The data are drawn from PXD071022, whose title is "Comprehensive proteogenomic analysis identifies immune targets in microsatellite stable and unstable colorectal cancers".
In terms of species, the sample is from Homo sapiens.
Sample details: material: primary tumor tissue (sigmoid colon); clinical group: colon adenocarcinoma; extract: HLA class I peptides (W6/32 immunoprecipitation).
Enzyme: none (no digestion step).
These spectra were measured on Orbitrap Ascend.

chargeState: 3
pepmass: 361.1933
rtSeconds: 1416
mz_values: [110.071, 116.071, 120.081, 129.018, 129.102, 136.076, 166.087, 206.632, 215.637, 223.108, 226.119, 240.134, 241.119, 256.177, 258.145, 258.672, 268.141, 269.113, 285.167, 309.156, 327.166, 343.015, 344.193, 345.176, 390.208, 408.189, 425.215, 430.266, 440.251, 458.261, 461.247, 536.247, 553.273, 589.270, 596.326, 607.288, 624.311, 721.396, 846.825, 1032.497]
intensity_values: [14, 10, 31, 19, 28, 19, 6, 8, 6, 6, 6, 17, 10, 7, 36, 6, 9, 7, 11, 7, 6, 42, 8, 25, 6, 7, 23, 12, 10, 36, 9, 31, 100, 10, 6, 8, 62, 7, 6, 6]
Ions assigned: 269.113 y2, 425.215 y3, 553.273 y4, 624.311 y5, 258.145 b2, 345.176 b3, 458.261 b4, 408.189 y3-17, 536.247 y4-17, 607.288 y5-17, 240.134 b2-18, 241.119 b2-17, 327.166 b3-18, 440.251 b4-18, 430.266 a4, 285.167 QR internal, 136.076 Y immonium
ID: KESIAQRSY
Chance of being right: 0.99
Modifications: none
Molecular formula: C46H76N14O16
Monoisotopic mass: 1080.5564 Da
Precursor error: +1.6 ppm
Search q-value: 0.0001
From protein: Dolichyl-phosphate beta-glucosyltransferase (ALG5, Q9Y673)
Protein positions: 202-210
Order not fixed by the main ion series: K1-E2, S8-Y9